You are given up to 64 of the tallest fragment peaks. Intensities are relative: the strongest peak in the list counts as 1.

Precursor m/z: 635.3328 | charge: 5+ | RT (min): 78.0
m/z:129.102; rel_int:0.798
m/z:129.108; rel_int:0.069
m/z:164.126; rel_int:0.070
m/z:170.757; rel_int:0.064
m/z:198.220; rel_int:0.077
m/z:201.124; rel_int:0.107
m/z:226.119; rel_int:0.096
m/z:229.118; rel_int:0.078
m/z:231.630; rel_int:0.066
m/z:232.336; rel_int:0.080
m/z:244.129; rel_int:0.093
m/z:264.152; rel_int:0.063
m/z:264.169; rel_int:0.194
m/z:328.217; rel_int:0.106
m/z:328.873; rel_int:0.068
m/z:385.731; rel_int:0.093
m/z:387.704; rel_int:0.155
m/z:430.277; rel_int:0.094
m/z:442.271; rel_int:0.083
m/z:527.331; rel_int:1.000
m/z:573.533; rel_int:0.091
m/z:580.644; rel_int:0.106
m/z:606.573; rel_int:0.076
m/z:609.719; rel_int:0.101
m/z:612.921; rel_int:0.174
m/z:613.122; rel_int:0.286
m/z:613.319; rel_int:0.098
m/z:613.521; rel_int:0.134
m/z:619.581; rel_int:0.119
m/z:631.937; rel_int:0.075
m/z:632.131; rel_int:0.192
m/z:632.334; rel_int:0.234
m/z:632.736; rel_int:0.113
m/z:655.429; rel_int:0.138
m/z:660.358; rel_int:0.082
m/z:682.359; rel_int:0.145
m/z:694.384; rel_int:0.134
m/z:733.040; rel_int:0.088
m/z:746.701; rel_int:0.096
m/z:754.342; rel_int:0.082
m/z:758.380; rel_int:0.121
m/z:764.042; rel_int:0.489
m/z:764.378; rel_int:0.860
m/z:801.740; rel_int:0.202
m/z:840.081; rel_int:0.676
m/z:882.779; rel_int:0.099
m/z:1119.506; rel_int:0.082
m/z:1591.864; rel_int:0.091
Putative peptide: (ac)-ARYGQRPENALKRANEFMDLDKPARAL 0.60
Precursor neutral mass: 3171.628 Da
Assigned peaks: 264.169 -> y5^2; 328.217 -> y6^2; 385.731 -> y7^2; 387.704 -> b6^2; 430.277 -> y4; 442.271 -> y8^2; 527.331 -> y5; 655.429 -> y6; 764.042 -> b19^3; 764.378 -> b19^3 13C; 801.740 -> b20^3; 840.081 -> b21^3; 882.779 -> b22^3

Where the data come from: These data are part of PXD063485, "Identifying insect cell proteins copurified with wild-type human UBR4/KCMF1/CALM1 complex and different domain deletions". The sample was prepared from Trichoplusia ni. Sample conditions: strain: High Five cells; material: purified recombinant human UBR4/KCMF1/CALM1 complex with copurified insect proteins; extract: HisTrap affinity and size-exclusion purification. Protease for the digest: Asp-N. The spectra come from Orbitrap Exploris 480, and fragmentation was by HCD.